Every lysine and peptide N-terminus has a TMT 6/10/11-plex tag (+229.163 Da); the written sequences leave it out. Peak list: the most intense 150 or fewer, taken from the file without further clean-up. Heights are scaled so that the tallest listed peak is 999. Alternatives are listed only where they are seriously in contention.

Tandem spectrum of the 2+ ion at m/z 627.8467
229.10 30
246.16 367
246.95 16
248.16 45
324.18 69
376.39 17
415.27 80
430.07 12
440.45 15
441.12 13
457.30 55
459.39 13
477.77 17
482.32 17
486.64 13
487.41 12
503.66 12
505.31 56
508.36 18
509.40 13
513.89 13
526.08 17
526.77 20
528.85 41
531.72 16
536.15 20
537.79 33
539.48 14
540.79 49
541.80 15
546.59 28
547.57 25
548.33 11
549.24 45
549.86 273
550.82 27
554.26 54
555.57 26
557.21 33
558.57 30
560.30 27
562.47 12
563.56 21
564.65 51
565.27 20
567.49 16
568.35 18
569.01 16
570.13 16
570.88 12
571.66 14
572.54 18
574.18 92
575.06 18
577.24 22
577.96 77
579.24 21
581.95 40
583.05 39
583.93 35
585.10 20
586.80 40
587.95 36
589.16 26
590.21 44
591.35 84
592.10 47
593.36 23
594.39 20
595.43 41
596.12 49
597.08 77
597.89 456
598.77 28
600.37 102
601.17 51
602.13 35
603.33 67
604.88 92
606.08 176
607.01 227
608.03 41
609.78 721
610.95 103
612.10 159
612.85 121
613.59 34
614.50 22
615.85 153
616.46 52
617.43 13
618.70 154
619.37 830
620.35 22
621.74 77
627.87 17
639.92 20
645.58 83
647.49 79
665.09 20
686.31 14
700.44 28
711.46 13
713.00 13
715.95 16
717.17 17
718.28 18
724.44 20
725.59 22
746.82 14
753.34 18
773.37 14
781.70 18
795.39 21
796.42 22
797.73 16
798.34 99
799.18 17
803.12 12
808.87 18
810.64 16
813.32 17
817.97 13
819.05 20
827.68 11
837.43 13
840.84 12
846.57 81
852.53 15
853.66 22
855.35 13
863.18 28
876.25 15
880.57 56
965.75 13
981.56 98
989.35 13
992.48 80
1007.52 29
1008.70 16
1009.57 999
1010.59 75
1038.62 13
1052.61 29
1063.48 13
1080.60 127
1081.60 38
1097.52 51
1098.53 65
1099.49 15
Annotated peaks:
246.16: y2
798.34: y6
457.30: b2
554.26: b3
880.57: b5
1009.57: b6
1080.60: b7
229.10: y2-NH3
700.44: b4-NH3
992.48: b6-NH3
981.56: a6
618.70: p-H2O++
799.18: y6 iso1
1010.59: b6 iso1
1081.60: b7 iso1
Sequence: ARPYYEAR (0.95)
Mass error: +5.5 ppm | Explained intensity: 25% | Cleavages seen: 5 of 7 | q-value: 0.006 | Protein: SH3 domain-binding protein 5-like (SH3BP5L, Q7L8J4) | Organism: Homo sapiens | Precursor neutral mass: 1253.679 Da | Residues the ladder does not order: A1-R2

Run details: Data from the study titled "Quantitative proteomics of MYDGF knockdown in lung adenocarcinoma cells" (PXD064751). The sample derives from Homo sapiens. The digest was prepared with trypsin. Mass spectrometer: Orbitrap Fusion Lumos. Fragmentation method: CID. Expect fragment mass errors of up to 0.5 m/z.